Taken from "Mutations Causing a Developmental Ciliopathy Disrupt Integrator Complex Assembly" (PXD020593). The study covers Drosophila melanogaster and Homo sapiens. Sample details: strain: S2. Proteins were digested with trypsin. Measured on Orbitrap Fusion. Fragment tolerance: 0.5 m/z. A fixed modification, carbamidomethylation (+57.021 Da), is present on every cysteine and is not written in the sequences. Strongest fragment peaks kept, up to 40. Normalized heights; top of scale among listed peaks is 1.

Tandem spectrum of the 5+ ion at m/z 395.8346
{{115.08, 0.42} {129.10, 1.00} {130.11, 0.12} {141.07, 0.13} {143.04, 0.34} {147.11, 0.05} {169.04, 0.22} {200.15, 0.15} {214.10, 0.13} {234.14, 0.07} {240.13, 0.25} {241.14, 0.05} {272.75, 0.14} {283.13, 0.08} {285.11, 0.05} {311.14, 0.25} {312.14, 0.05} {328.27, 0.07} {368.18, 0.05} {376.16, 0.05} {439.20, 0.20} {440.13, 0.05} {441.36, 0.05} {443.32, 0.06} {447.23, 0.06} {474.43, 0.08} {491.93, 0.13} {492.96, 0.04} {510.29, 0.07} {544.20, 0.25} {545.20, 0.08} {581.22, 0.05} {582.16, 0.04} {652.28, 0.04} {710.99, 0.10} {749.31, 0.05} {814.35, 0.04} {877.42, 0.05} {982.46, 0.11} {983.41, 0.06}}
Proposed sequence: AAAAAAKPAAAKPAAAKPAAASK
Match probability: 0.99
Mods: none
Chemical formula: C87H151N27O25
Error: -0.4 ppm
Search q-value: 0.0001
Protein's organism: Drosophila melanogaster
Order not fixed by the main ion series: A5-K7, P8-K12, A15-K17
Fragment annotation: 147.11 (y1), 234.14 (y2), 376.16 (y4), 447.23 (y5), 544.20 (y6), 272.75 (y6²⁺), 814.35 (y9), 443.32 (y10²⁺), 982.46 (y11), 491.93 (y11²⁺), 710.99 (y16²⁺), 474.43 (y16³⁺), 143.04 (b2), 214.10 (b3), 285.11 (b4), 129.10 (y1-H2O), 115.08 (a2), 545.20 (y6 13C), 983.41 (y11 13C)